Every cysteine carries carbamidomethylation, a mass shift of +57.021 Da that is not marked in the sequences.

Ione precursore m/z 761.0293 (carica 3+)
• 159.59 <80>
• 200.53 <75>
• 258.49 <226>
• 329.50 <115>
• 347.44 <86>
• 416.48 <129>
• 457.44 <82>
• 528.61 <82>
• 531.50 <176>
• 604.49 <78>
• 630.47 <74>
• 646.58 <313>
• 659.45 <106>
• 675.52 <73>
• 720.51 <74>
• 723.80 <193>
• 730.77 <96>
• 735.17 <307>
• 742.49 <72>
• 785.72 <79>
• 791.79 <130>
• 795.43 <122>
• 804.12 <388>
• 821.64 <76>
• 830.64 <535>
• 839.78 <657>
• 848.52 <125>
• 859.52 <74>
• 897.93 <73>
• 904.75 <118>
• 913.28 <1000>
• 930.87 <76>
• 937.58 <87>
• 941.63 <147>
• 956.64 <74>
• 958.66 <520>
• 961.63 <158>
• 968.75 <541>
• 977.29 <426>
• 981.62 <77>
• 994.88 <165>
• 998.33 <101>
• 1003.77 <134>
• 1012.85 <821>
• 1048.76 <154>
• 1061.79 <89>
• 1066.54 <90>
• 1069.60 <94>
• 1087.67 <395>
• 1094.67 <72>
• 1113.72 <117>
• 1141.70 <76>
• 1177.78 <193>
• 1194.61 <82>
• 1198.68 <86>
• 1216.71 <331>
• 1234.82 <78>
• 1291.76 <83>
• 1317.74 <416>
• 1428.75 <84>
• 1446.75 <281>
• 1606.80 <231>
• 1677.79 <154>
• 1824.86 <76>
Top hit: TGVAQFACESE(+14.02)EQALDDIKR
Match confidence: 0.55
Next best: TGVAQFACE(+14.02)SEEQALDDIKR (prob. 0.20); other (prob. 0.25)
The site of the modification is ambiguous.
Neutral mass: 2280.066 Da
Fragment assignments for the first candidate: {"416.48": "y3", "531.50": "y4", "646.58": "y5", "830.64": "y7", "958.66": "y8", "1087.67": "y9", "1317.74": "y11", "659.45": "y11^2+", "1446.75": "y12", "723.80": "y12^2+", "1606.80": "y13", "804.12": "y13^2+", "1677.79": "y14", "839.78": "y14^2+", "1824.86": "y15", "913.28": "y15^2+", "977.29": "y16^2+", "1012.85": "y17^2+", "258.49": "b3", "457.44": "b5", "604.49": "b6", "675.52": "b7", "1194.61": "b11", "742.49": "y6-NH3", "941.63": "y8-NH3", "1069.60": "y9-H2O", "1428.75": "y12-H2O", "1003.77": "y17-H2O^2+", "329.50": "b4 or b7-H2O^2+"}

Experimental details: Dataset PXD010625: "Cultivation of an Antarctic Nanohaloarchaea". The sample: run type: fraction series; organism: Candidatus Nanohaloarchaeum antarcticus with Halorubrum lacusprofundi (enrichment co-culture); material: cells (whole cell protein extract); extract: SDS-PAGE gel slice, in-gel trypsin digest; fraction: gel slice 52-95 kDa. The digesting enzyme was trypsin. Which instrument? Orbitrap Fusion Lumos. Fragment m/z values are accurate only to about 0.5.